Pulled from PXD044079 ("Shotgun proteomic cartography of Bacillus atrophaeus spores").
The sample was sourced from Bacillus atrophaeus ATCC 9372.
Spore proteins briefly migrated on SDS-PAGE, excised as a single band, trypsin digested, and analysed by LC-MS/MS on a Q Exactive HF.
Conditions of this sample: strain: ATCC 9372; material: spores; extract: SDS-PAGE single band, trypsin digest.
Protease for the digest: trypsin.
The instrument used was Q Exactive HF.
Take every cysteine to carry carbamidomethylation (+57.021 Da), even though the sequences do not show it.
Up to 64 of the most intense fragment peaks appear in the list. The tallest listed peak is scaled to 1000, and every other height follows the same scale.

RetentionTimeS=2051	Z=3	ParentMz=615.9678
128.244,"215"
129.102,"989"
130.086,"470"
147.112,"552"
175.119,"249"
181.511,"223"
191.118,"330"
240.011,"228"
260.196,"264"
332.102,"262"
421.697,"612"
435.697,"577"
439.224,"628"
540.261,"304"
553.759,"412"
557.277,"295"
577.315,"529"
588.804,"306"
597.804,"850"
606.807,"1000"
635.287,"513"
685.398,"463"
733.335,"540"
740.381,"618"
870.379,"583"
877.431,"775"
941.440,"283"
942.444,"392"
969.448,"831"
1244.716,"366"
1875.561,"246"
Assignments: y1 +K = 147.112, y5 = 577.315, y6 +Y = 740.381, y7 +H = 877.431, y7^2 = 439.224, y9^2 +HV = 557.277, b7 = 733.335, b8 +H = 870.379, b8^2 = 435.697, b9 +V = 969.448, b10^2 +H = 553.759, b11^2 +Y = 635.287, y1-H2O = 129.102, y1-NH3 = 130.086, a2 = 191.118
Leading candidate: AFADRGDHVHYISTEK
Match probability: 90%
Mods: none
Molecular formula: C81H120N24O26
Monoisotopic mass: 1844.8806 Da
Precursor error: +0.5 ppm
Explained intensity: 58%
Bond coverage: 6 of 15
Organism: Bacillus atrophaeus
Observed mass: 1844.882 Da